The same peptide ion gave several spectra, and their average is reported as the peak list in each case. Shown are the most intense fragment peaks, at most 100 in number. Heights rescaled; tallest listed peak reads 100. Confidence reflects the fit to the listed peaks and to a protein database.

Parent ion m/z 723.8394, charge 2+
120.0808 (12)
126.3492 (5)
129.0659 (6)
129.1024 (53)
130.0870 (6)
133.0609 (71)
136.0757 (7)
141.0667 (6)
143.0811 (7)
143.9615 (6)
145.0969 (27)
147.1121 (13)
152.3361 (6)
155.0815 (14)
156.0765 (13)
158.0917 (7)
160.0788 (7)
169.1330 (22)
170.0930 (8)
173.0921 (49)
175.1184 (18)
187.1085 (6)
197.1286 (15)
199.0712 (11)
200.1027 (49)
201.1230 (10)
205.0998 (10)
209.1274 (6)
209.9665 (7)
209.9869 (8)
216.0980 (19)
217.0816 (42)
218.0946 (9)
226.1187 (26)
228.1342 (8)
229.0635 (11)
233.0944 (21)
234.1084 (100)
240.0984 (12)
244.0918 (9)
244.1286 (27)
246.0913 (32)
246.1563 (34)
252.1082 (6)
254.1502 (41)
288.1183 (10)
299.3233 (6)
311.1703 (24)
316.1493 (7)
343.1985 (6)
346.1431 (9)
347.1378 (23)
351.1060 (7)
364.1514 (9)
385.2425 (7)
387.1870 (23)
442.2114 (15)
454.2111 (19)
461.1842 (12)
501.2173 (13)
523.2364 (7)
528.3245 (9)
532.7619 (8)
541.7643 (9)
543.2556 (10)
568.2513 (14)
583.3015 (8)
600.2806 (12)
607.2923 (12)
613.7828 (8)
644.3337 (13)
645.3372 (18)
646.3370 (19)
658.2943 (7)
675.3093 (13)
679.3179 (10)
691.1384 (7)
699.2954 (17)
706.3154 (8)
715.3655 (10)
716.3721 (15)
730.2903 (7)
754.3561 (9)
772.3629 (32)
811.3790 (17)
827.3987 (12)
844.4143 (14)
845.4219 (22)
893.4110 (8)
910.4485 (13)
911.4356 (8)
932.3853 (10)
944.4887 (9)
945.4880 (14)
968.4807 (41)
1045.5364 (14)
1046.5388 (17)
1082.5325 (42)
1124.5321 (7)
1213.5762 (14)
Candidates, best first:
1. ATVDKPC[Carbamidomethyl]PVNMTN	0.99
Modified residues: carbamidomethylation on C7
Calculated mass: 1445.6643 Da
Share of listed intensity explained: 47%
Bonds covered: 8 of 12
From protein: Aldose 1-epimerase (galM, P0A9C3)
Protein positions: 162-174
Residues the ladder does not order: A1-T2, V3-D4, P6-C7, P8-V9
Peak annotations: y1 (133.0609); y2 (234.1084); y6 (675.3093); y8 (932.3853); b2 (173.0921); b4 (387.1870); b7 (772.3629); b9 (968.4807); b10 (1082.5325); b10 2+ (541.7643); b11 (1213.5762); b11 2+ (607.2923); y2-H2O (216.0980); y2-NH3 (217.0816); y3-H2O (347.1378); y4-H2O (461.1842); y6-NH3 (658.2943); y12-H2O 2+ (679.3179); b2-H2O (155.0815); b3-H2O (254.1502); b7-H2O (754.3561); b10-H2O 2+ (532.7619); a2 (145.0969); int PVN (311.1703); int TVD (316.1493); int VDK (343.1985); int PVNM (442.2114); int PC[Carbamidomethyl]PV (454.2111); int DKPC[Carbamidomethyl] (501.2173); int PVNMT (543.2556); int PC[Carbamidomethyl]PVN (568.2513); int PC[Carbamidomethyl]PVNM (699.2954)

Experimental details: The sample derives from Escherichia coli. The peptide ions were fragmented by HCD.